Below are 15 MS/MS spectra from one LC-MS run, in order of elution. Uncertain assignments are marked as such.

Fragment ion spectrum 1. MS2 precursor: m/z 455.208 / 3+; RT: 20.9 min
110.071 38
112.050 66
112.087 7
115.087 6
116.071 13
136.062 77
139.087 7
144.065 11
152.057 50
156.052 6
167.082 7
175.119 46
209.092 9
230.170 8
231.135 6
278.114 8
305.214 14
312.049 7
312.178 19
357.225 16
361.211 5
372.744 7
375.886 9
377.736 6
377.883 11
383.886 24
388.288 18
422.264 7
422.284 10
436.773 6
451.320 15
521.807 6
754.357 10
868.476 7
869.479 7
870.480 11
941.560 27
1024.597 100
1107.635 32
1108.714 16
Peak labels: 110.071 -> immonium H, 112.087 -> immonium R-NH3, 175.119 -> y1, 305.214 -> intact tag, 312.178 -> y2, 372.744 -> y3++, 436.773 -> y4++, 521.807 -> y6-H3PO4++, 941.560 -> y5-H3PO4
First choice: (+42.01)-T(+79.97)TS(+79.97)QK(+304.21)HR
Conf.: 0.55
Other possibilities: (+42.01)-TT(+79.97)S(+79.97)QK(+304.21)HR, probability 0.35; (+42.01)-T(+79.97)T(+79.97)SQK(+304.21)HR, probability 0.05
The fragments leave the site open.

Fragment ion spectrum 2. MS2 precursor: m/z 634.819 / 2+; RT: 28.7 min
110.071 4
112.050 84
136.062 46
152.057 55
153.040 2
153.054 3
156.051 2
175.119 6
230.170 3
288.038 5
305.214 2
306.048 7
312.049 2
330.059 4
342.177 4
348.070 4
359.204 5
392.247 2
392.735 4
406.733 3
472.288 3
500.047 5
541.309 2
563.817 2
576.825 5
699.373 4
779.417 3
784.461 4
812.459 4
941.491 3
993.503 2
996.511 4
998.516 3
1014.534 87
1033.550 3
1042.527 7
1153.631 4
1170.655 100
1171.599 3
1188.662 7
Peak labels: 110.071 -> immonium H, 175.119 -> y1, 305.214 -> intact tag, 342.177 -> y3-NH3, 359.204 -> y3, 392.247 -> b1, 406.733 -> b5-H3PO4++, 472.288 -> y4, 541.309 -> y5-H3PO4, 699.373 -> b4-H3PO4, 779.417 -> y7-H3PO4, 812.459 -> b5-H3PO4
First choice: (+304.21)-STHS(+79.97)LPSR
Conf.: 0.75
Other possibilities: (+304.21)-ST(+79.97)HSLPSR, probability 0.10
The fragments leave the site open.

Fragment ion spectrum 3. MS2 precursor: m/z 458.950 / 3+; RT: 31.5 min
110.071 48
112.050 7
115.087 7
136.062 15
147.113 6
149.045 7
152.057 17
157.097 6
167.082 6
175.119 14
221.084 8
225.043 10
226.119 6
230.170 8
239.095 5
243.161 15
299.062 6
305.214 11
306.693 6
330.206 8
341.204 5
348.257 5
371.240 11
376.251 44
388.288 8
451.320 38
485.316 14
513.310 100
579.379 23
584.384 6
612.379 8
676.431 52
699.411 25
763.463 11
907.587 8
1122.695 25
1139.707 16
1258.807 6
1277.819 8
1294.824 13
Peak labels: 110.071 -> immonium H, 226.119 -> int PQ, 305.214 -> intact tag, 306.693 -> b3++, 330.206 -> y3-NH3++, 341.204 -> b4-H2O++, 348.257 -> a1, 376.251 -> b1, 451.320 -> y1, 485.316 -> a2, 513.310 -> b2, 579.379 -> y2, 584.384 -> a3, 612.379 -> b3, 676.431 -> y3, 699.411 -> b4, 763.463 -> y4
First choice: (+304.21)-AHVSPQK(+304.21)
Conf.: 0.99
Formula: C49[13C]14H105N13[15N]4O16
Bond coverage: 6 of 6
Residues the ladder does not order: none

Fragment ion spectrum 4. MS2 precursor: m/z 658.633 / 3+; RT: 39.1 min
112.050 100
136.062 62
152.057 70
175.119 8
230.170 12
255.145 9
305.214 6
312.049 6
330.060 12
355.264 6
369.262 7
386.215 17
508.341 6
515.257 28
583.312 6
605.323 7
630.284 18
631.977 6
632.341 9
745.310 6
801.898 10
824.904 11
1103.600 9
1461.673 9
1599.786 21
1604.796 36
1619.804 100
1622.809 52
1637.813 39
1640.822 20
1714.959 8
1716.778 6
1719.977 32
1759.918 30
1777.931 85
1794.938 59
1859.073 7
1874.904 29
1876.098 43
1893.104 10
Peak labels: 175.119 -> y1, 255.145 -> y2-NH3, 305.214 -> intact tag, 369.262 -> b1++, 386.215 -> y4, 515.257 -> y5, 630.284 -> y6, 745.310 -> y7
First choice: (+304.21)-K(+304.21)AS(+79.97)SS(+79.97)DDEGGPR
Conf.: 0.35
Other possibilities: (+304.21)-K(+304.21)ASS(+79.97)S(+79.97)DDEGGPR, probability 0.35; (+304.21)-K(+304.21)AS(+79.97)S(+79.97)SDDEGGPR, probability 0.20
The fragments leave the site open.

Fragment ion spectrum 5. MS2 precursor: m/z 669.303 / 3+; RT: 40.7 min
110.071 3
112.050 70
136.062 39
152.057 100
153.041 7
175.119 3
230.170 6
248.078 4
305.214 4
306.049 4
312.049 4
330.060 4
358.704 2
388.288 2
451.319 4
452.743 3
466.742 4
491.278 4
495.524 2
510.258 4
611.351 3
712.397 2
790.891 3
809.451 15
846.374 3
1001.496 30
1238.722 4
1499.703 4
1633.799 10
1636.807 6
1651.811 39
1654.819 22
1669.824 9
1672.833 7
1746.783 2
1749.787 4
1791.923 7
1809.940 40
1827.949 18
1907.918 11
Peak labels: 305.214 -> intact tag, 358.704 -> b4-H3PO4++, 451.319 -> y1, 466.742 -> b6-H3PO4++, 491.278 -> b2, 611.351 -> y2, 712.397 -> y3, 809.451 -> y4
First choice: (+304.21)-ADS(+79.97)RSES(+79.97)PTC(+57.02)K(+304.21)
Conf.: 0.85
Other possibilities: (+304.21)-ADSRS(+79.97)ES(+79.97)PTC(+57.02)K(+304.21), probability 0.05
The fragments leave the site open.
Formula: C63[13C]14H132N18[15N]4O33P2S
Bond coverage: 5 of 10
Residues the ladder does not order: A1-D2, S3-S7

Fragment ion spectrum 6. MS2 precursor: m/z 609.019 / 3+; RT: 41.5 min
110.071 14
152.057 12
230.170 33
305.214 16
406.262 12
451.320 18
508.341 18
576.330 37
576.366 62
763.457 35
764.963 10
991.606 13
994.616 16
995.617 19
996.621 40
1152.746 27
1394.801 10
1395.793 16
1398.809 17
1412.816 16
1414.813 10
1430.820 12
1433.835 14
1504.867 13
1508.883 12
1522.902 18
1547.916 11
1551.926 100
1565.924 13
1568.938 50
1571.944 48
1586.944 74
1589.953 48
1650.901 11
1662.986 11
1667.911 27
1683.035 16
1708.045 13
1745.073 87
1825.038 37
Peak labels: 305.214 -> intact tag, 406.262 -> b1, 451.320 -> y1, 508.341 -> y2, 576.330 -> b3-H3PO4, 576.366 -> y5++, 1825.038 -> prec
First choice: (+304.21)-TTS(+79.97)PNK(+304.21)GK(+304.21)
Conf.: 0.80
Other possibilities: (+304.21)-TT(+79.97)SPNK(+304.21)GK(+304.21), probability 0.10
The fragments leave the site open.

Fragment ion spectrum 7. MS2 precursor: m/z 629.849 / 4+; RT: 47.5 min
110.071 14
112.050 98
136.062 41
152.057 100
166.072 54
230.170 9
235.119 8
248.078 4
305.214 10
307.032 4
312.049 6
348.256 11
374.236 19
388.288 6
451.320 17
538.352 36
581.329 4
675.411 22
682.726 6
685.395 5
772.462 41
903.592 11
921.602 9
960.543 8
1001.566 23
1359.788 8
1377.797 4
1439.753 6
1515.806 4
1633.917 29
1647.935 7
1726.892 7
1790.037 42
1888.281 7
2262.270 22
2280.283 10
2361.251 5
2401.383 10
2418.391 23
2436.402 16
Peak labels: 110.071 -> immonium H, 305.214 -> intact tag, 451.320 -> y1, 538.352 -> y2, 675.411 -> y3, 772.462 -> y4, 903.592 -> b3-H3PO4, 960.543 -> y6, 1001.566 -> b3, 1359.788 -> b8-H3PO4, 1439.753 -> b8-H2O, 1515.806 -> y12, 1726.892 -> b11-H2O
First choice: (+304.21)-S(+79.97)PK(+304.21)PSANSVTSPHSK(+304.21)
Conf.: 0.99
Formula: C88[13C]21H182N23[15N]6O35P
Bond coverage: 6 of 14
Residues the ladder does not order: S1-K3, P4-V9, T10-S11

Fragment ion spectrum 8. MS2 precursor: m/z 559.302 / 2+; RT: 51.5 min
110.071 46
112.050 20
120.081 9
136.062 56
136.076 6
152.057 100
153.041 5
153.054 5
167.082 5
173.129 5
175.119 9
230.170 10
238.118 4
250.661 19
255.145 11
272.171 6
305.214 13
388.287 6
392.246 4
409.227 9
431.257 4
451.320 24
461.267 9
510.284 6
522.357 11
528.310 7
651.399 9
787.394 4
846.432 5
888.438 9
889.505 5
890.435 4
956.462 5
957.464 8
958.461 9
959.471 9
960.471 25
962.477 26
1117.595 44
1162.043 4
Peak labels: 120.081 -> immonium F, 136.076 -> immonium Y, 175.119 -> y1, 255.145 -> y2-NH3, 272.171 -> y2, 305.214 -> intact tag, 392.246 -> b1, 846.432 -> b5, 1117.595 -> prec
First choice: (+304.21)-SYGFSPR
Conf.: 0.90
Formula: C45[13C]7H77N11[15N]2O14
Bond coverage: 3 of 6
Residues the ladder does not order: Y2-S5

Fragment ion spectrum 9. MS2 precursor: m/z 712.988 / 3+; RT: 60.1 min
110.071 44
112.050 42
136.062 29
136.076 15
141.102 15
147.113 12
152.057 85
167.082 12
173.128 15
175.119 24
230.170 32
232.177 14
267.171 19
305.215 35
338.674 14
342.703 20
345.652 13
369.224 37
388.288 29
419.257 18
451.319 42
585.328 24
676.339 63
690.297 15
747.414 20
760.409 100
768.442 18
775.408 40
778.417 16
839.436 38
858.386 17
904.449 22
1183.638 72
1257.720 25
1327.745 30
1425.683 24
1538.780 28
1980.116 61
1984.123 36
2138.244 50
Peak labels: 175.119 -> y1, 305.215 -> intact tag, 345.652 -> y6++, 369.224 -> y3, 419.257 -> b2, 676.339 -> b4, 690.297 -> y6, 747.414 -> a5, 760.409 -> y8-H3PO4, 775.408 -> b5, 858.386 -> y8, 904.449 -> b6
First choice: (+304.21)-GGPC(+57.02)VESC(+57.02)GAPAPGS(+79.97)PPR
Conf.: 0.90
Formula: C79[13C]7H139N24[15N]2O31PS2
Bond coverage: 8 of 17
Residues the ladder does not order: G1-G2, P3-C4, S7-A10, P11-A12, P13-S15

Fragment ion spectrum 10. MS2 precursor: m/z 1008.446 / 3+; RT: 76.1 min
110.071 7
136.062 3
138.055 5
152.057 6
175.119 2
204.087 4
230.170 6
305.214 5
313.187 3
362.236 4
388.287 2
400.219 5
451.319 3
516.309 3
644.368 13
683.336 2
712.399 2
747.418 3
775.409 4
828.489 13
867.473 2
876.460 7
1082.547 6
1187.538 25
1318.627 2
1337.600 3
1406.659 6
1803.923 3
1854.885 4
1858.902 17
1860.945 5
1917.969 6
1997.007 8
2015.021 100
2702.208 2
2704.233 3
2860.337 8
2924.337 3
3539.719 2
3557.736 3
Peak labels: 110.071 -> immonium H, 305.214 -> intact tag, 451.319 -> y1, 747.418 -> b4, 867.473 -> y5, 876.460 -> b5, 1318.627 -> b9-CH4SO, 1406.659 -> y10-H3PO4
First choice: (+304.21)-AELEEM(+15.99)EETHPS(+79.97)DEEGEETK(+304.21)
Conf.: 0.75
Other possibilities: (+304.21)-AELEEM(+15.99)EET(+79.97)HPSDEEGEETK(+304.21), probability 0.10
The fragments leave the site open.

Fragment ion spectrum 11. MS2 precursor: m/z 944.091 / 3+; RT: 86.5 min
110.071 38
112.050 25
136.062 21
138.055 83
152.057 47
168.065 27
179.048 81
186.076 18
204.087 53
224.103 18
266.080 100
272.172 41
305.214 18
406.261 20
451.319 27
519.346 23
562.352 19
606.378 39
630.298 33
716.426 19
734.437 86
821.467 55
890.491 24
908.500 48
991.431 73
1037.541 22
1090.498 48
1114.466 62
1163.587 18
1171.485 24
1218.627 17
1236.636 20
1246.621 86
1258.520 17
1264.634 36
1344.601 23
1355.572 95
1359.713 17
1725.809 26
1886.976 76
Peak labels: 110.071 -> immonium H, 179.048 -> y1, 266.080 -> y2, 305.214 -> intact tag, 406.261 -> b1, 519.346 -> b2, 606.378 -> b3, 716.426 -> b4-H2O, 734.437 -> b4, 821.467 -> b5, 890.491 -> b6-H2O, 908.500 -> b6, 1037.541 -> b7, 1114.466 -> y10, 1163.587 -> b9-H3PO4, 1171.485 -> y11, 1258.520 -> y12, 1264.634 -> b10-H3PO4, 1344.601 -> b10-H2O, 1355.572 -> y13
First choice: (+304.21)-TLSQSSES(+79.97)GTLPSGPPGHTMEVSC(+57.02)
Conf.: 0.98
Formula: C107[13C]7H186N29[15N]2O46PS2
Bond coverage: 13 of 23
Residues the ladder does not order: S8-L11, P15-V22

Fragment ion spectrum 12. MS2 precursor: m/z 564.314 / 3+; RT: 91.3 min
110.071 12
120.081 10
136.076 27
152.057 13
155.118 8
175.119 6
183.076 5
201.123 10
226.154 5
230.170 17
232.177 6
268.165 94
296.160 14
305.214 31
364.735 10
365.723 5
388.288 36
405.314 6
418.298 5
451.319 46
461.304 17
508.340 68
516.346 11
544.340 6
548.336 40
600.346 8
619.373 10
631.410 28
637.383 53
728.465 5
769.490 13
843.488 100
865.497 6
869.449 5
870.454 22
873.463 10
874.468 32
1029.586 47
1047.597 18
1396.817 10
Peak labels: 183.076 -> b2-H3PO4, 296.160 -> b3-H3PO4, 305.214 -> intact tag, 364.735 -> b4-H3PO4++, 451.319 -> y1, 508.340 -> y2, 619.373 -> y3-H2O, 637.383 -> y3, 728.465 -> b4-H3PO4, 843.488 -> b5-H3PO4, 865.497 -> y5
First choice: (+42.01)-AS(+79.97)LK(+304.21)DLEGK(+304.21)
Conf.: 0.99
Formula: C59[13C]14H126N13[15N]4O25P
Bond coverage: 4 of 8
Residues the ladder does not order: A1-K4, D5-L6

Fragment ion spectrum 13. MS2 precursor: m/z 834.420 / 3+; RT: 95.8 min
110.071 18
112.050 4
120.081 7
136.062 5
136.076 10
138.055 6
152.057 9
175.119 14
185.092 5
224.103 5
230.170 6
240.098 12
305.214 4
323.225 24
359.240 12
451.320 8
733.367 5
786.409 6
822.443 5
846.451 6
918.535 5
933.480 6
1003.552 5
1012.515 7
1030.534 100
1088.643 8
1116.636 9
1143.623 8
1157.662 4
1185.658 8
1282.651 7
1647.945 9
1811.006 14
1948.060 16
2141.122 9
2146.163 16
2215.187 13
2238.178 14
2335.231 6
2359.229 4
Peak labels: 110.071 -> immonium H, 136.076 -> immonium Y, 175.119 -> y1, 185.092 -> int PS, 305.214 -> intact tag, 359.240 -> y3, 733.367 -> y6, 846.451 -> y7, 933.480 -> y8, 1012.515 -> y9-H2O, 1030.534 -> y9, 1143.623 -> y10
First choice: (+304.21)-STS(+79.97)PTHYSLLPSLQMDALR
Conf.: 0.35
Other possibilities: (+304.21)-S(+79.97)TSPTHYSLLPSLQMDALR, probability 0.20; (+304.21)-STSPTHY(+79.97)SLLPSLQMDALR, probability 0.15; (+304.21)-STSPT(+79.97)HYSLLPSLQMDALR, probability 0.05
The fragments leave the site open.

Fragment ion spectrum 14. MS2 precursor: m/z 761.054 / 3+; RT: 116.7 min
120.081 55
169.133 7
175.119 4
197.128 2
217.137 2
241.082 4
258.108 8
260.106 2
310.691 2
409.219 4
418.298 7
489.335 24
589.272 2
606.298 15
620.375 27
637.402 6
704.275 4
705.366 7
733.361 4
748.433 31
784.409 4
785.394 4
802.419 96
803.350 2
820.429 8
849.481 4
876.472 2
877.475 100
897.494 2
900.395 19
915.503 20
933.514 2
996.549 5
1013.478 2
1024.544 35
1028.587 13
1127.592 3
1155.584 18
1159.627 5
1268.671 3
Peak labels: 120.081 -> immonium F, 169.133 -> int PV-CO, 175.119 -> y1, 197.128 -> int PV, 258.108 -> int QE, 260.106 -> int MQ, 409.219 -> y3, 418.298 -> b1, 489.335 -> b2, 606.298 -> y6-H3PO4, 620.375 -> b3, 704.275 -> y6, 705.366 -> y7-H3PO4, 748.433 -> b4, 802.419 -> y8-H3PO4, 803.350 -> y7, 849.481 -> a5, 877.475 -> b5, 900.395 -> y8, 915.503 -> y9-H3PO4, 996.549 -> a6, 1013.478 -> y9, 1024.544 -> b6, 1028.587 -> y10-H3PO4, 1127.592 -> a7, 1155.584 -> b7, 1159.627 -> y11-H3PO4, 1268.671 -> b8
First choice: (+304.21)-LAMQEFMILPVGAS(+79.97)SFR
Conf.: 0.95
Formula: C94[13C]7H163N22[15N]2O29PS2
Bond coverage: 13 of 16
Residues the ladder does not order: G12-S14, S15-F16

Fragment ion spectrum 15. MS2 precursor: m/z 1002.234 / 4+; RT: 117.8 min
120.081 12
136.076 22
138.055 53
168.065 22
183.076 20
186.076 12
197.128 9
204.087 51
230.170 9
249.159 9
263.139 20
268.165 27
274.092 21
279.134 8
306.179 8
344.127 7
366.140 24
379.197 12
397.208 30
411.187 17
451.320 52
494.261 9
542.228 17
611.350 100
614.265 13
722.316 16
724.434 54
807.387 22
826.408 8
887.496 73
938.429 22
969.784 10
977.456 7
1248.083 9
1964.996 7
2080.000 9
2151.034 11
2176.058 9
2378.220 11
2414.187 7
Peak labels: 136.076 -> immonium Y, 183.076 -> b2-H2O, 306.179 -> y2++, 344.127 -> int DMP, 366.140 -> int ALT(+79.97), 397.208 -> b4-H3PO4, 411.187 -> int PPTD, 451.320 -> y1, 494.261 -> b5-H3PO4, 542.228 -> int PPTDM, 611.350 -> y2, 724.434 -> y3, 807.387 -> b8-H3PO4, 887.496 -> y4, 938.429 -> b9-H3PO4, 2176.058 -> b17-H3PO4
First choice: (+42.01)-SALT(+79.97)PPTDMPT(+79.97)PTTDK(+304.21)ITQAAMETIYLC(+57.02)K(+304.21)
Conf.: 0.45
Other possibilities: (+42.01)-SALT(+79.97)PPTDMPTPT(+79.97)TDK(+304.21)ITQAAMETIYLC(+57.02)K(+304.21), probability 0.10; (+42.01)-SALT(+79.97)PPTDMPTPTT(+79.97)DK(+304.21)ITQAAMETIYLC(+57.02)K(+304.21), probability 0.10; (+42.01)-S(+79.97)ALTPPTDMPT(+79.97)PTTDK(+304.21)ITQAAMETIYLC(+57.02)K(+304.21), probability 0.10
The fragments leave the site open.

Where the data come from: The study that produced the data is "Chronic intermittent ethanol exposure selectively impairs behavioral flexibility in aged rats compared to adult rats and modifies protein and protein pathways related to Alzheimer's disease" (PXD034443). The sample material stems from Rattus norvegicus. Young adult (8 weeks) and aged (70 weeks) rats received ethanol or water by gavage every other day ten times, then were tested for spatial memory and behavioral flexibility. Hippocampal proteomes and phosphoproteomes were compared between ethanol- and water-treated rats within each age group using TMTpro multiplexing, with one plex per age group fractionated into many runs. Sample conditions: material: hippocampus; time: young adult (8 weeks old at start); extract: phosphopeptide enrichment; tmt mix: ethanol gavage and water gavage rats; fraction: 10. Enzymatic digestion was performed using trypsin. Source instrument: Q Exactive HF.